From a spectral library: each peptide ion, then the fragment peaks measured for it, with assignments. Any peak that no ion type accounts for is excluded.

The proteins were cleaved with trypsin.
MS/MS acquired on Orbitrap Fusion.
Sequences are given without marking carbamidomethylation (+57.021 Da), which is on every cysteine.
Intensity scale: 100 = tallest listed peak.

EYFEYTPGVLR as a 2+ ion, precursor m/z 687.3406
m/z 155.08 | i 6 | ann int(PG); m/z 158.09 | i 8 | ann y1-NH3; m/z 175.12 | i 77 | ann y1; m/z 249.12 | i 25 | ann int(FE-CO)
m/z 254.15 | i 14 | ann int(PGV); m/z 265.12 | i 100 | ann a2; m/z 271.18 | i 8 | ann y5^2; m/z 275.10 | i 13 | ann b2-H2O
m/z 277.12 | i 46 | ann int(FE); m/z 288.20 | i 62 | ann y2; m/z 293.11 | i 35 | ann b2; m/z 403.23 | i 14 | ann y7^2
m/z 422.17 | i 15 | ann b3-H2O; m/z 440.18 | i 8 | ann b3; m/z 524.32 | i 13 | ann y5-NH3; m/z 541.34 | i 75 | ann y5
m/z 642.39 | i 52 | ann y6; m/z 805.45 | i 91 | ann y7; m/z 934.50 | i 52 | ann y8; m/z 1081.56 | i 62 | ann y9
Match probability: 99%

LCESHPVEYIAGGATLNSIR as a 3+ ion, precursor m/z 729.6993
m/z 175.12 | i 48 | ann y1; m/z 186.09 | i 13 | ann int(AGG); m/z 242.15 | i 17 | ann int(IAG); m/z 489.27 | i 17 | ann y4
m/z 558.24 | i 14 | ann b9^2; m/z 602.36 | i 19 | ann y5; m/z 703.40 | i 17 | ann y6; m/z 774.44 | i 18 | ann y7
m/z 831.47 | i 16 | ann y8; m/z 888.49 | i 100 | ann y9; m/z 952.41 | i 24 | ann b8; m/z 959.52 | i 90 | ann y10
m/z 1115.48 | i 59 | ann b9
Match probability: 99%

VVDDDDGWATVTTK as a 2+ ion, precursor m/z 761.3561
m/z 129.10 | i 24 | ann y1-H2O; m/z 147.11 | i 15 | ann y1; m/z 159.09 | i 4 | ann imm. W; m/z 171.15 | i 100 | ann a2
m/z 199.14 | i 27 | ann b2; m/z 231.06 | i 4 | ann int(DD); m/z 248.16 | i 5 | ann y2; m/z 314.17 | i 6 | ann b3
m/z 349.21 | i 17 | ann y3; m/z 448.27 | i 5 | ann y4; m/z 549.32 | i 11 | ann y5; m/z 620.35 | i 21 | ann y6
m/z 863.45 | i 12 | ann y8; m/z 1093.51 | i 4 | ann y10; m/z 1208.54 | i 6 | ann y11; m/z 1323.55 | i 31 | ann y12
Match probability: 99%

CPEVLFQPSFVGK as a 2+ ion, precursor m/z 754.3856
m/z 120.08 | i 94 | ann imm. F; m/z 129.10 | i 76 | ann y1-H2O; m/z 130.09 | i 18 | ann y1-NH3; m/z 133.04 | i 15 | ann a1
m/z 147.11 | i 16 | ann y1; m/z 185.09 | i 11 | ann int(PS); m/z 186.12 | i 13 | ann y2-H2O; m/z 187.11 | i 11 | ann y2-NH3
m/z 201.12 | i 37 | ann int(EV-CO); m/z 204.13 | i 57 | ann y2; m/z 229.12 | i 14 | ann int(EV); m/z 258.09 | i 37 | ann b2
m/z 303.20 | i 21 | ann y3; m/z 326.17 | i 14 | ann int(PEV); m/z 332.16 | i 13 | ann int(PSF); m/z 387.13 | i 100 | ann b3
m/z 486.20 | i 40 | ann b4; m/z 634.36 | i 94 | ann y6; m/z 745.38 | i 18 | ann precursor-H2O^2; m/z 909.47 | i 15 | ann y8
m/z 1022.56 | i 43 | ann y9
Match probability: 99%

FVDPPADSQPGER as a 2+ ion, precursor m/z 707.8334
m/z 169.10 | i 4 | ann int(PA); m/z 175.12 | i 10 | ann y1; m/z 185.09 | i 16 | ann int(DP-CO); m/z 195.11 | i 1 | ann int(PP)
m/z 213.09 | i 8 | ann int(DP); m/z 219.15 | i 39 | ann a2; m/z 247.14 | i 11 | ann b2; m/z 266.15 | i 1 | ann int(PPA)
m/z 284.12 | i 5 | ann int(PAD); m/z 310.14 | i 4 | ann int(DPP); m/z 344.16 | i 1 | ann b3-H2O; m/z 362.17 | i 9 | ann b3
m/z 381.18 | i 8 | ann int(DPPA); m/z 441.21 | i 5 | ann b4-H2O; m/z 458.24 | i 22 | ann y4; m/z 470.21 | i 1 | ann y9-NH3^2
m/z 478.72 | i 27 | ann y9^2; m/z 499.21 | i 1 | ann int(PADSQ); m/z 527.25 | i 100 | ann y10^2; m/z 584.76 | i 3 | ann y11^2
m/z 586.29 | i 4 | ann y5; m/z 673.32 | i 24 | ann y6; m/z 788.35 | i 13 | ann y7; m/z 859.39 | i 14 | ann y8
m/z 939.42 | i 4 | ann b9-H2O; m/z 956.44 | i 54 | ann y9; m/z 1035.48 | i 4 | ann y10-H2O; m/z 1036.48 | i 4 | ann b10-H2O
m/z 1053.49 | i 47 | ann y10; m/z 1168.51 | i 6 | ann y11
Match probability: 99%

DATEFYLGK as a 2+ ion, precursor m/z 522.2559
m/z 74.06 | i 13 | ann imm. T; m/z 84.04 | i 13 | ann imm. E-H2O; m/z 84.08 | i 26 | ann imm. K-NH3; m/z 86.10 | i 100 | ann imm. L/I
m/z 88.04 | i 11 | ann a1; m/z 120.08 | i 31 | ann imm. F; m/z 129.10 | i 34 | ann y1-H2O; m/z 130.09 | i 13 | ann y1-NH3
m/z 136.08 | i 14 | ann imm. Y; m/z 147.11 | i 15 | ann y1; m/z 159.08 | i 14 | ann a2; m/z 187.07 | i 27 | ann b2
m/z 204.13 | i 29 | ann y2; m/z 317.22 | i 10 | ann y3; m/z 480.28 | i 9 | ann y4; m/z 627.35 | i 12 | ann y5
Match probability: 99%